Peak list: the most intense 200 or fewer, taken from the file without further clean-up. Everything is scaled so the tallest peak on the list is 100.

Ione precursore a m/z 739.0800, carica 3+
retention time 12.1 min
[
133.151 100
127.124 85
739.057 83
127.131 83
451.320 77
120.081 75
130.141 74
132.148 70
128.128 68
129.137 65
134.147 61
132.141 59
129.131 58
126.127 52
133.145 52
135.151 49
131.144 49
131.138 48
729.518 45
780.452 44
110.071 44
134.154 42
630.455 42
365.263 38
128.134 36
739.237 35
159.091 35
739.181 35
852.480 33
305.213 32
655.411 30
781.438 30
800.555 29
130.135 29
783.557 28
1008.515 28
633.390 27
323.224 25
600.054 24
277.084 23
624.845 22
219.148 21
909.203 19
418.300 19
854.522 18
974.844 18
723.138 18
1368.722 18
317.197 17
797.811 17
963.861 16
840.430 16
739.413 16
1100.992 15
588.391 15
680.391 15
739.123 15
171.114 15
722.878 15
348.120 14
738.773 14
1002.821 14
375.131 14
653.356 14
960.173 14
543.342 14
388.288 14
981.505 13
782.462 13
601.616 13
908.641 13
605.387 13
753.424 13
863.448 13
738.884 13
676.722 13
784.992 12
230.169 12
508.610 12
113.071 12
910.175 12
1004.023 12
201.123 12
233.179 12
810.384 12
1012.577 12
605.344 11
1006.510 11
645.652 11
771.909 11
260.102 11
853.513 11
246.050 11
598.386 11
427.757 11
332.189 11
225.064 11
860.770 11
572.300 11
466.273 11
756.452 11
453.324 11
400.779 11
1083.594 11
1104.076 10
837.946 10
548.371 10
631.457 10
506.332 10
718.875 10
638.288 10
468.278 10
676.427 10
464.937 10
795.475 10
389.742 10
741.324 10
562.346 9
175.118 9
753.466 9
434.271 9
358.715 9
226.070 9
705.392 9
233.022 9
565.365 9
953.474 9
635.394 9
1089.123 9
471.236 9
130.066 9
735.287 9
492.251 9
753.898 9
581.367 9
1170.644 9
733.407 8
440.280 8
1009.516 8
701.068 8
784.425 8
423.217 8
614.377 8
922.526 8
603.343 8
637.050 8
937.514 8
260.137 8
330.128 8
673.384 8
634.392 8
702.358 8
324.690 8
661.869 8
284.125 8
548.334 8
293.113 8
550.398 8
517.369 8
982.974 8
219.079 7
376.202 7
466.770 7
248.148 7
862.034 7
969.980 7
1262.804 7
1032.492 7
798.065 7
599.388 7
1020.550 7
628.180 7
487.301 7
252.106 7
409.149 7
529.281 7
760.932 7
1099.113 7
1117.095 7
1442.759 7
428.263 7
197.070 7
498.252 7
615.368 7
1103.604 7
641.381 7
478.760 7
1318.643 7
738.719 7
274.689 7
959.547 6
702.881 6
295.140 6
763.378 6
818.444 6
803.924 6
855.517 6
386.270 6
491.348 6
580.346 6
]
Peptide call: [TMTpro]-IVLVAM[Oxidation]ETWATDNK[TMTpro]
How sure: confident, 99%
Next best: none
Modifications: a TMTpro tag on the N-terminus, oxidation on M6 and a TMTpro tag on K14; Chemical formula: C87[13C]14H165N19[15N]4O29S; Theoretical neutral mass: 2214.2215 Da; Mass error: -1.5 ppm; Explained intensity: 42%; Cleavages seen: 10 of 13; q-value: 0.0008; Taxon: Homo sapiens
Ion assignments:
tag reporter 126.127
tag reporter 127.124
tag reporter 127.131
tag reporter 128.128
tag reporter 128.134
tag reporter 129.131
tag reporter 129.137
tag reporter 130.135
tag reporter 130.141
tag reporter 131.138
tag reporter 131.144
tag reporter 132.141
tag reporter 132.148
tag reporter 133.145
tag reporter 133.151
tag reporter 134.147
tag reporter 134.154
tag reporter 135.151
W immonium 159.091
cleaved tag 305.213
y3-NH3^2 332.189
b1 418.300
y1 451.320
b2 517.369
y2-NH3 548.334
y2 565.365
b3 630.455
b3 M+1 631.457
y3 680.391
b4 729.518
precursor-NH3^3 733.407
y4 781.438
b5 800.555
y5 852.480
y6-H2O 1020.550

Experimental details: The biological material was derived from Homo sapiens. Experimental condition: run type: fraction series; material: spinal cord tissue; extract: high-pH reversed-phase peptide fraction; fraction: 24. Digestion protease: trypsin. Spectra were recorded on Orbitrap Astral using HCD fragmentation.